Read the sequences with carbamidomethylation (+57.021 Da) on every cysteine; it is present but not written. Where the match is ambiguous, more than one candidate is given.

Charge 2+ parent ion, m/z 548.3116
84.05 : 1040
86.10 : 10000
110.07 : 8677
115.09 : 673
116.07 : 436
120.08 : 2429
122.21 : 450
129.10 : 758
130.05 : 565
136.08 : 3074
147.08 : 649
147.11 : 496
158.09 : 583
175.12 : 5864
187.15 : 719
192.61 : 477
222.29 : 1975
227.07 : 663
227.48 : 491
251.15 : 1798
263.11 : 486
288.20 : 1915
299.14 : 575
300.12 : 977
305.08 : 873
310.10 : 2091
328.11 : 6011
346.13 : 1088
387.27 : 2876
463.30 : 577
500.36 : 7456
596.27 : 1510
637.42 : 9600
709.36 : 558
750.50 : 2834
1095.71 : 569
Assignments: 84.05 -> E-H2O immonium | 86.10 -> L/I immonium | 110.07 -> H immonium | 158.09 -> y1-NH3 | 175.12 -> y1 | 288.20 -> y2 | 387.27 -> y3 | 500.36 -> y4 | 596.27 -> b5 | 709.36 -> b6
Candidates: {"ELEHSLVIR": 0.75, "ELESHLVIR": 0.20}
Neutral mass: 1094.609 Da

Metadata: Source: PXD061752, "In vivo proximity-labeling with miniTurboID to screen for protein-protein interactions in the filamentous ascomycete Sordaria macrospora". Sample organism: Sordaria macrospora. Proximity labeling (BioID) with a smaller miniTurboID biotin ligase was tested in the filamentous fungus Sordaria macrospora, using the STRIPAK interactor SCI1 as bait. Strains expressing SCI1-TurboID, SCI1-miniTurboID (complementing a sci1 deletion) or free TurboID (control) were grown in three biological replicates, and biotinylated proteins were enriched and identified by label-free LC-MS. Recorded for this sample: material: mycelium, biotin affinity-enriched proteins; medium: Biomalt maize medium. Proteins were subjected to digestion with trypsin. The mass spectrometer was Q Exactive HF. Peaks come from MaxQuant's processed lists, in which most multiply charged fragments are given as 1+.